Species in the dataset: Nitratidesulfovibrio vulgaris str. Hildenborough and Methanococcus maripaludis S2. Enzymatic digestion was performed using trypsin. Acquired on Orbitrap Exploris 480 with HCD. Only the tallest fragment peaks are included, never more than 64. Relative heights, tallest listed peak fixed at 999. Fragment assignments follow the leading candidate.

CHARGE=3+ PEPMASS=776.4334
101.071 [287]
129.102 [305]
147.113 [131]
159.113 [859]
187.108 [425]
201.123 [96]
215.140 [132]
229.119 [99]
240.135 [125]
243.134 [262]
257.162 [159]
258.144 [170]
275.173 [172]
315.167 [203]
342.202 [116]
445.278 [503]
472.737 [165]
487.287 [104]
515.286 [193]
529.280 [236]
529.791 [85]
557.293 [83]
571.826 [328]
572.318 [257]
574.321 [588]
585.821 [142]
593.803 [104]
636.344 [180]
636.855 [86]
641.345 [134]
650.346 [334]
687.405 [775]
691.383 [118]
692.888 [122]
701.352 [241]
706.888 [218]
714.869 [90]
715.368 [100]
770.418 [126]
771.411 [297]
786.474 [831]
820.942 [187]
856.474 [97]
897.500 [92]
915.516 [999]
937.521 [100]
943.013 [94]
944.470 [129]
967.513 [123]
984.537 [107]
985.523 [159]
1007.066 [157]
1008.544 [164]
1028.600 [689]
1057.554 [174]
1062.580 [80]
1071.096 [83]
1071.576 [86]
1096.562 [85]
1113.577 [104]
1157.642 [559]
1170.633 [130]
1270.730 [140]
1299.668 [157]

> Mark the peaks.
147.113: y1 +K, 275.173: y2 +Q, 445.278: y4 +GL, 574.321: y5 +E, 687.405: y6 +I, 786.474: y7 +V, 915.516: y8 +E, 1028.600: y9 +L, 1157.642: y10 +E, 1270.730: y11 +L, 943.013: y16(2+), 1007.066: y17(2+) +K, 1071.096: y18(2+) +Q, 187.108: b2 +SV, 315.167: b3 +Q, 701.352: b6 +KEE, 944.470: b8 +KD, 472.737: b8(2+), 1057.554: b9 +L, 529.280: b9(2+), 1170.633: b10 +L, 585.821: b10(2+), 650.346: b11(2+) +E, 706.888: b12(2+) +L, 771.411: b13(2+) +E, 820.942: b14(2+) +V, 129.102: y1-H2O, 257.162: y2-H2O, 258.144: y2-NH3, 557.293: y5-NH3, 897.500: y8-H2O, 1062.580: y18-NH3(2+), 641.345: b11-H2O(2+), 159.113: a2, 201.123: int. DL-CO, 215.140: int. LE-CO, 229.119: int. DL, 243.134: int. LE, 342.202: int. DLL, 515.286: int. KEEK, 101.071: Q immonium

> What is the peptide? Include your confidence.
SVQKEEKDLLELEVIEGLQK
Chance of being right: 0.99

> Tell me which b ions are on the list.
b2, b3, b6, b8, b9, b10, b11, b12, b13 and b14.